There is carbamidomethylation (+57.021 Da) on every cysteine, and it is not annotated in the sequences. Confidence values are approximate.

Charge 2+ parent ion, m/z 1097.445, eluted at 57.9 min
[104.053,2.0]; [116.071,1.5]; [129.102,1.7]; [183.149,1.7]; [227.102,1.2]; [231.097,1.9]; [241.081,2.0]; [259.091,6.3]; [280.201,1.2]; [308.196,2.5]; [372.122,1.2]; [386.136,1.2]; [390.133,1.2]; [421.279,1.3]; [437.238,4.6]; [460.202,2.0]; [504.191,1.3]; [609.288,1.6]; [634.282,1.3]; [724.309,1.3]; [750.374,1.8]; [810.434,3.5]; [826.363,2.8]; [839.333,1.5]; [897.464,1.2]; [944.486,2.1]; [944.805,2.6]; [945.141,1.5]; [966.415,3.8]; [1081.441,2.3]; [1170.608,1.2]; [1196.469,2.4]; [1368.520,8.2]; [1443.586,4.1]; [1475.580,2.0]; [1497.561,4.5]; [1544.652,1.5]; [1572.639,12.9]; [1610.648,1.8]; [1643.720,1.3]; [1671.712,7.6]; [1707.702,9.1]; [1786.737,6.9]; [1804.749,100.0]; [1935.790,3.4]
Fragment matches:
966.42: y8+
1081.44: y9+ +D
1196.47: y10+ +D
1368.52: y12+ +GD
1497.56: y13+ +E
1610.65: y14+ +L
1707.70: y15+ +P
1804.75: y16+ +P
1935.79: y17+ +M
259.09: b2+ +EE
390.13: b3+ +M
826.36: b7+
1572.64: b14+
1786.74: y16-H2O+
241.08: b2-H2O+
372.12: b3-H2O+
231.10: a2+
1544.65: a14+
308.20: int PPL
437.24: int PPLE
609.29: int PPLEGD
104.05: immonium M
Proposed peptide: EEMPPLEGDDDTSRMEEVD
ID confidence: secure, 99%
Explained intensity: 80%; Protein: Heat shock protein HSP 90-alpha (Hsp90aa1, P07901); Taxon: Mus musculus; Neutral mass: 2192.875 Da

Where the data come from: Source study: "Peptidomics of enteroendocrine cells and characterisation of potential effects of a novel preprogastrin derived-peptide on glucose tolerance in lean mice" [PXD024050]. Source species: Mus musculus. No protease digestion was performed before the peptides were measured. The measurements were made on Q Exactive.